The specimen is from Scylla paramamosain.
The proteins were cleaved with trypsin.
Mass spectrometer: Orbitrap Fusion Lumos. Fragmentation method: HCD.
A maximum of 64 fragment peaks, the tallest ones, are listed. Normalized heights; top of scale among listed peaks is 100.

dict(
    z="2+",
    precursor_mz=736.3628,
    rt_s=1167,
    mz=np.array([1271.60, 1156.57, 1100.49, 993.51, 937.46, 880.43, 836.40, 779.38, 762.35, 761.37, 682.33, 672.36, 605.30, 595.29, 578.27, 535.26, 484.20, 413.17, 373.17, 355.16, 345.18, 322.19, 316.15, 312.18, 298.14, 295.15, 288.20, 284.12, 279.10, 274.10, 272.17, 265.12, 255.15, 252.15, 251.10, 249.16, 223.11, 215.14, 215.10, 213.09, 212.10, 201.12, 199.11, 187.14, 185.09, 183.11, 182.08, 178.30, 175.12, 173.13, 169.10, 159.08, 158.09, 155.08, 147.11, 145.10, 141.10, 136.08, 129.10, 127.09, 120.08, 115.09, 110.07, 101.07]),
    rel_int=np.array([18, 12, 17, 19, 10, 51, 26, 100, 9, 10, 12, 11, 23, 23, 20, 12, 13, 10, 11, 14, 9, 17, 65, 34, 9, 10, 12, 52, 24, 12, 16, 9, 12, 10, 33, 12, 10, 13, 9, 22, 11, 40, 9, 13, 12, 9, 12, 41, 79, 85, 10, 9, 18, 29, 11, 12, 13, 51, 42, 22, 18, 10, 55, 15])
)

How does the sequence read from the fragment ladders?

Precursor m/z 736.3628 at 2+ works out to 1470.711 Da neutral mass.

In the y series, reading runs from the C-terminus and begins at water plus a proton (19.018):
y1 175.12: +156.10 = R
y2 312.18: +137.06 = H
y 595.29: +283.11 = a gap, left open
y 682.33: +87.04 = S
y 779.38: +97.05 = P
y 880.43: +101.05 = T
y 993.51: +113.08 = L/I
y 1156.57: +163.06 = Y
y 1271.60: +115.03 = D
Intact peptide (MH+) less the final y ion: 200.12 = perhaps L/I + S, or T + V (order unknown)

With a proton (1.007) as the starting point, the b ladder from the N-terminus reads:
b2 201.12: +200.11 = perhaps L/I + S, or T + V (order unknown)
b3 316.15: +115.03 = D

What the steps support is [gap 200.11]DYLTPS[gap 283.11]HR; they leave the rest open. Read L as L or I.

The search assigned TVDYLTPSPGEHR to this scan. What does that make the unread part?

The gap of 200.11 is TV, calculated 200.116.
The gap of 283.11 is PGE, calculated 283.117.
Peptide mass: 1470.710 Da (calculated).

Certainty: almost certain
Assignments:
- y7, 779.38
- a2, 173.13
- y1, 175.12
- b3, 316.15
- imm(H), 110.07
- internal PGE, 284.12
- imm(Y), 136.08
- y8, 880.43
- b2, 201.12
- y2, 312.18
- internal DY-CO, 251.10
- internal PG, 155.08
- internal DY, 279.10
- y5, 595.29
- internal PG-CO, 127.09
- y5-NH3, 578.27
- y9, 993.51
- y11, 1271.60
- y1-NH3, 158.09
- internal LT-CO, 187.14
- internal LT, 215.14
- internal PS, 185.09
- y6, 682.33
- y10, 1156.57
- y2-NH3, 295.15
- y7-H2O, 761.37
- internal TP, 199.11
- b3-H2O, 298.14
- y7-NH3, 762.35
- internal VD, 215.10
- b2-H2O, 183.11